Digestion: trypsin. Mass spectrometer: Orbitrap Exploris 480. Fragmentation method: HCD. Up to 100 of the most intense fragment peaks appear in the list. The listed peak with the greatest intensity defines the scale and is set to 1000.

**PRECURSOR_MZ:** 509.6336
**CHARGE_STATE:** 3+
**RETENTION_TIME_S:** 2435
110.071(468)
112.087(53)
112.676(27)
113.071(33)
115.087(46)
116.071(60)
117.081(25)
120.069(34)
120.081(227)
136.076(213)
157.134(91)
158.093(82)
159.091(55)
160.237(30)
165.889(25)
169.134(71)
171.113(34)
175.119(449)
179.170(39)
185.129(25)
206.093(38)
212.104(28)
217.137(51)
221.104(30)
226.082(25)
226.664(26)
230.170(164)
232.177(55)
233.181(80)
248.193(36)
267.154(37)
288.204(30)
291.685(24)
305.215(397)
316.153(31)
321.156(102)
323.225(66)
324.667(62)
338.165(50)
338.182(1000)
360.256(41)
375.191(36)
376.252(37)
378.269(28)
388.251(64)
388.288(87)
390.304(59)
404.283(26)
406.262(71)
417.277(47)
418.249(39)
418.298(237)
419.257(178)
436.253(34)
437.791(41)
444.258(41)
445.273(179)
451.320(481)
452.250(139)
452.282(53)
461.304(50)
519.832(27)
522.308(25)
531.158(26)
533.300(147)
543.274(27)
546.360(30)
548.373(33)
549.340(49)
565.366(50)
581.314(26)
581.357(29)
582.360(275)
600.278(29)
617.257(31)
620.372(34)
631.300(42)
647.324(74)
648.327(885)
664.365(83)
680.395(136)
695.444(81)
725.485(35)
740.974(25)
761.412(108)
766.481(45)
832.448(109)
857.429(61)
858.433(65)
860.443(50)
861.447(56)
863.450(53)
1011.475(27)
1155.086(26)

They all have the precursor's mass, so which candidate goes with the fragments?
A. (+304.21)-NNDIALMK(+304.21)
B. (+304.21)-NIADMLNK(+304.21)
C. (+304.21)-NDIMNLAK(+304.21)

Which one? A, (+304.21)-NNDIALMK(+304.21).

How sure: confident, 99%
Interpreted peaks: 648.33 (b3), 451.32 (y1), 305.22 (intact tag), 582.36 (y2), 419.26 (b1), 533.30 (b2), 832.45 (b5), 761.41 (b4), 695.44 (y3), 766.48 (y4), 631.30 (b3-NH3), 291.69 (y2++)